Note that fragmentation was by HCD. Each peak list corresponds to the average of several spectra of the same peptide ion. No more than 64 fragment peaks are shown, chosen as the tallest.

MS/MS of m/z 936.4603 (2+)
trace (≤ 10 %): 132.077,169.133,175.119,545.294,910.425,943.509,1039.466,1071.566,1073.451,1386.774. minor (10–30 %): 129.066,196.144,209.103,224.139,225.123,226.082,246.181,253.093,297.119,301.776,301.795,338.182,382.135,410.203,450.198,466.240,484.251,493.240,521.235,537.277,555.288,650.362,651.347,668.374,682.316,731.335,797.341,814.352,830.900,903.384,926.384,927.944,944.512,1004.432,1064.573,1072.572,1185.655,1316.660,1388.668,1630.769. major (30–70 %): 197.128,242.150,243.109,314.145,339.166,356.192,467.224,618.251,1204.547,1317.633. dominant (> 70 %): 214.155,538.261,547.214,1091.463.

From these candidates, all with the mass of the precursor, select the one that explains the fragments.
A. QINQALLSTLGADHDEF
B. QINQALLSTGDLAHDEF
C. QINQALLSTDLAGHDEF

Candidate B.

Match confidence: almost certain, 99%
Peaks accounted for: y4 at 547.214 | y5 at 618.251 | y6 at 731.335 | y8 at 903.384 | y9 at 1004.432 | y10 at 1091.463 | y11 at 1204.547 | y12 at 1317.633 | y13 at 1388.668 | y15 at 1630.769 | b2 at 242.150 | b3 at 356.192 | b4 at 484.251 | b5 at 555.288 | b6 at 668.374 | y10-H2O at 1073.451 | b2-H2O at 224.139 | b2-NH3 at 225.123 | b3-H2O at 338.182 | b3-NH3 at 339.166 | b4-H2O at 466.240 | b4-NH3 at 467.224 | b5-H2O at 537.277 | b5-NH3 at 538.261 | b6-H2O at 650.362 | b6-NH3 at 651.347 | a2 at 214.155 | p-NH3++ at 927.944 | internal AH at 209.103 | internal NQ at 243.109 | internal HD at 253.093 | internal NQA at 314.145 | internal HDE at 382.135